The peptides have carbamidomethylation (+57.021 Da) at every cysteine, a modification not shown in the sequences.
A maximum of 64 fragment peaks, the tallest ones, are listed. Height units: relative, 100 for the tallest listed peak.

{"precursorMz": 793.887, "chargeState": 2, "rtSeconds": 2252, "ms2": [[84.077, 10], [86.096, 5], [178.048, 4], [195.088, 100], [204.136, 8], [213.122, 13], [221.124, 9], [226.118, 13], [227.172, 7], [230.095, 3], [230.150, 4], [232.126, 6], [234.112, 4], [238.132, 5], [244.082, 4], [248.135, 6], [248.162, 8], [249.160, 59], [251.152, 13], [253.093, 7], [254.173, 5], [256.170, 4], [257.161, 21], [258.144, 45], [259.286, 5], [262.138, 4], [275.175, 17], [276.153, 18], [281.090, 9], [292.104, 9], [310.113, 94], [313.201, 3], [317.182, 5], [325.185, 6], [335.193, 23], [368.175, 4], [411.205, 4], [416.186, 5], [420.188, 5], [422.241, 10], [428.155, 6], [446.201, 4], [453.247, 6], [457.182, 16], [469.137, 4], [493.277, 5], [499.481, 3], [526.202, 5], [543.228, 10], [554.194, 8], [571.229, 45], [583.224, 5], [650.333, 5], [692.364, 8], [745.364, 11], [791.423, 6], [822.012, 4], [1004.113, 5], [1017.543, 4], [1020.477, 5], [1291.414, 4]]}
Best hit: GHDFNPQVQAAFQK
Certainty: 99%
Modified residues: none | Cleavages seen: 8 of 13 | Measured neutral mass: 1585.759 Da | Order taken from the database: G1-H2, P6-V8, Q9-A10, Q13-K14
Fragment assignments: b2 at 195.09; b3 at 310.11; b5 at 571.23; y2-NH3 at 258.14; y2-H2O at 257.16; y2 at 275.18; b4 at 457.18; internal PQ at 226.12; y3 at 422.24; a5 at 543.23; b3-H2O at 292.10; y6 at 692.36; b5-NH3 at 554.19; internal HD at 253.09; internal PQVQ at 453.25; internal PQV at 325.19; y4 at 493.28

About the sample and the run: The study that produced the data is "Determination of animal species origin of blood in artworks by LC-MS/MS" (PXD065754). The sample: extract: tryptic peptide digest. Digestion: trypsin. Spectrometer: timsTOF HT.